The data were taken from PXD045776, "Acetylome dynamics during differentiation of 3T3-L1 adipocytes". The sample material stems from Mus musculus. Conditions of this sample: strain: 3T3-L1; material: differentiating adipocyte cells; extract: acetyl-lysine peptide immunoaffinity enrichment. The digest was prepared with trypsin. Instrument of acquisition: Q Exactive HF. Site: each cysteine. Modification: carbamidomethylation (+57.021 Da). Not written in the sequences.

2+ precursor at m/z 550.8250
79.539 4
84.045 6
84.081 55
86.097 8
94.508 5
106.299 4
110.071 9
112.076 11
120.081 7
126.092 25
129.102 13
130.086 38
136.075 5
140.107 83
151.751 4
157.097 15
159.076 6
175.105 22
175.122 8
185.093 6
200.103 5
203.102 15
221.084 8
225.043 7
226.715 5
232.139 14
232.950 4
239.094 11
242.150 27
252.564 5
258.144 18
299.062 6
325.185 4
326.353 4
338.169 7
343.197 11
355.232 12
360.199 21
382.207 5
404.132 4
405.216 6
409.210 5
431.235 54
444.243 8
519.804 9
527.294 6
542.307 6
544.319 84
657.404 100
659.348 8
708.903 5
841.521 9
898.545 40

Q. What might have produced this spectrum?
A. TTGK[Propionyl]LIAQGR, 0.90

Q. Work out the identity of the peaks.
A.
657.40	y6
544.32	y5
431.24	y4
898.55	y8
242.15	int GK[Propionyl]
175.11	a2
360.20	y3
203.10	b2
232.14	y2
355.23	int GK[Propionyl]L
343.20	int TGK[Propionyl]
841.52	y7
86.10	imm(L/I)
444.24	b4
527.29	y5-NH3
159.08	int TG
84.05	imm(Q-NH3)
185.09	b2-H2O
542.31	p-NH3²⁺
200.10	int AQ
325.19	int TGK[Propionyl]-H2O